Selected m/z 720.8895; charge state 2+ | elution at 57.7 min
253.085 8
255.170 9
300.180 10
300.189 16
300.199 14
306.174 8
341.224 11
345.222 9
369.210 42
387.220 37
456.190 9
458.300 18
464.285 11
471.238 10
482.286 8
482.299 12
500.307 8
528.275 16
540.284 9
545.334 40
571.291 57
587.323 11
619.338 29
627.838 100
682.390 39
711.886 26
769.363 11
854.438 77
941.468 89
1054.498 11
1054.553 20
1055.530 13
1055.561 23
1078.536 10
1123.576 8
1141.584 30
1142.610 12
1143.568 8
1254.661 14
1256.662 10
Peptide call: SVISLSGDHSIIGR [0.99]
Modified residues: none; Monoisotopic mass: 1439.7732 Da; Mass error: -6.1 ppm; Share of listed intensity explained: 75%; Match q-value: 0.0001; Precursor neutral mass: 1439.764 Da; Termini: one end was not made by the enzyme; Order taken from the database: S1-V2, G7-D8, I12-R14
Peak assignments:
253.085 8 n/a
255.170 9 n/a
300.180 10 n/a
300.189 16 b3
300.199 14 n/a
306.174 8 n/a
341.224 11 n/a
345.222 9 y3
369.210 42 b4-H2O
387.220 37 b4
456.190 9 n/a
458.300 18 y4
464.285 11 n/a
471.238 10 y9^2+
482.286 8 b5-H2O
482.299 12 n/a
500.307 8 b5
528.275 16 n/a
540.284 9 n/a
545.334 40 y5
571.291 57 y11^2+
587.323 11 n/a
619.338 29 n/a
627.838 100 y12^2+
682.390 39 y6
711.886 26 prec-H2O^2+
769.363 11 n/a
854.438 77 y8
941.468 89 y9
1054.498 11 n/a
1054.553 20 y10
1055.530 13 n/a
1055.561 23 y10 iso1
1078.536 10 b11-H2O
1123.576 8 y11-H2O
1141.584 30 y11
1142.610 12 n/a
1143.568 8 n/a
1254.661 14 y12
1256.662 10 n/a

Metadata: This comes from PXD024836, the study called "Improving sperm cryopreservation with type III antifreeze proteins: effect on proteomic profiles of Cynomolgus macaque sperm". The sample: organism: Macaca fascicularis; material: sperm. Cleaved with trypsin. Spectra were acquired on timsTOF Pro.